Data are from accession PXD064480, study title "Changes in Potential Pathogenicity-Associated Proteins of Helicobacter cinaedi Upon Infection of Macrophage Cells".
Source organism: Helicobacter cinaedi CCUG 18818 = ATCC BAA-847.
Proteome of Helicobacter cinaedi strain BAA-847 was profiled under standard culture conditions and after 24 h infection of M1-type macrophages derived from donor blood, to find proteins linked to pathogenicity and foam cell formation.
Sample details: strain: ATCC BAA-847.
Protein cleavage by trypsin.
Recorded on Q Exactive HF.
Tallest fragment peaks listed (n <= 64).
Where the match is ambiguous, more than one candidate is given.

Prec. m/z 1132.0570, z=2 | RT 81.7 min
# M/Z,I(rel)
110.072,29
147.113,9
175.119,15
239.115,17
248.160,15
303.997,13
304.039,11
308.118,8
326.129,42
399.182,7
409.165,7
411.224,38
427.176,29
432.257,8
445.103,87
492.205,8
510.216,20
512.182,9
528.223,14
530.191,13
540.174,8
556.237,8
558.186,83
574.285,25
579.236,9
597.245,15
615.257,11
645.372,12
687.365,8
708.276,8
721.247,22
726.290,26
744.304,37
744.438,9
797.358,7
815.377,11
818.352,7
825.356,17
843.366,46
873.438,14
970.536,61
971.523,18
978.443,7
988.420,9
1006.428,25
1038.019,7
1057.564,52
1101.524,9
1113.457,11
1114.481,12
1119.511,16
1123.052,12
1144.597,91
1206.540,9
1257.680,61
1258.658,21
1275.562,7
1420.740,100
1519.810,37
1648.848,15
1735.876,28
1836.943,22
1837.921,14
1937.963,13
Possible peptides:
1. MGHTTSEVYLSSPEVAAASAVR 0.99
Modifications: none
Error: +1.9 ppm
Bond coverage: 15 of 21
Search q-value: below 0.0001
Species: Helicobacter cinaedi
Observed mass: 2262.099 Da
Ion assignments: 1420.740 is y14, 1144.597 is y12, 970.536 is y10, 1257.680 is y13, 1057.564 is y11, 843.366 is b8, 326.129 is b3, 744.304 is b7, 1519.810 is y15, 427.176 is b4, 110.072 is H immonium, 1735.876 is y17, 726.290 is b7-H2O, 1006.428 is b9, 1836.943 is y18, 510.216 is b5-H2O, 239.115 is int HT, 825.356 is b8-H2O, 1119.511 is b10, 597.245 is b6-H2O, 1648.848 is y16, 175.119 is y1, 528.223 is b5, 1937.963 is y19, 1123.052 is precursor-H2O++, 645.372 is y7, 815.377 is a8, 615.257 is b6, 1206.540 is b11, 988.420 is b9-H2O, 744.438 is y8, 308.118 is b3-H2O, 432.257 is y4, 399.182 is a4, 409.165 is b4-H2O, 1275.562 is b12-H2O, 1038.019 is y20++